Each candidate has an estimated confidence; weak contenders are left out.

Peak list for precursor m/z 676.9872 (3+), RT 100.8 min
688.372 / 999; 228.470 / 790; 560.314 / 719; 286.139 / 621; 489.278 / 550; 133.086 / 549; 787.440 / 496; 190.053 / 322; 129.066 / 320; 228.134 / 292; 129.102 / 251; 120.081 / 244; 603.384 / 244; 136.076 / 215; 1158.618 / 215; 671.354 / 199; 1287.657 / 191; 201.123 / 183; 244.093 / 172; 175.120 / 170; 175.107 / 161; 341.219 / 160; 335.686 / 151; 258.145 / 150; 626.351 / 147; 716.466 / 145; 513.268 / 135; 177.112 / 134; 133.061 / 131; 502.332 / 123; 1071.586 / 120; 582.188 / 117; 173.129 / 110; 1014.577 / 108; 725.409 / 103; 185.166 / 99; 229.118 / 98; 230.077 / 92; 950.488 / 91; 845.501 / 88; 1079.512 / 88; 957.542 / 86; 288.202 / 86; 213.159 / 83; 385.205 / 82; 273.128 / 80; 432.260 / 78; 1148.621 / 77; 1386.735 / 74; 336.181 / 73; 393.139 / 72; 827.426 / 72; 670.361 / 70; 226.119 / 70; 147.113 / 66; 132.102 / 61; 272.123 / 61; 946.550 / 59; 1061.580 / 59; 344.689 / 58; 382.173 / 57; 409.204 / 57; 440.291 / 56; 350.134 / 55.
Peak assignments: 175.120 [y(1)+], 288.202 [y(2)+], 502.332 [y(4)+], 603.384 [y(5)+], 716.466 [y(6)+], 845.501 [y(7)+], 946.550 [y(8)+], 1061.580 [y(9)+], 1148.621 [y(10)+], 190.053 [b(1)+], 582.188 [b(4)+], 136.076 [immonium Y]
Possible sequences: {"[+42.0106]-M[+15.9949]DNYADLSDTELTTLLR": 0.90}
Modifications: acetylation on the N-terminus and oxidation on M1 | Elemental formula: C85H137N21O34S | Precursor mass error: +2.0 ppm | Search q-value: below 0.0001

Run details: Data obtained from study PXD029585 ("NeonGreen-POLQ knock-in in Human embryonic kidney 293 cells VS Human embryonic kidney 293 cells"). The origin of the sample is Homo sapiens. Conditions of this sample: strain: HEK-293T; material: nuclear extract; extract: mNeonGreen-Trap immunoprecipitation. Proteolytic enzyme: trypsin. Peptides were fragmented with HCD and the spectra were recorded on Orbitrap Exploris 480.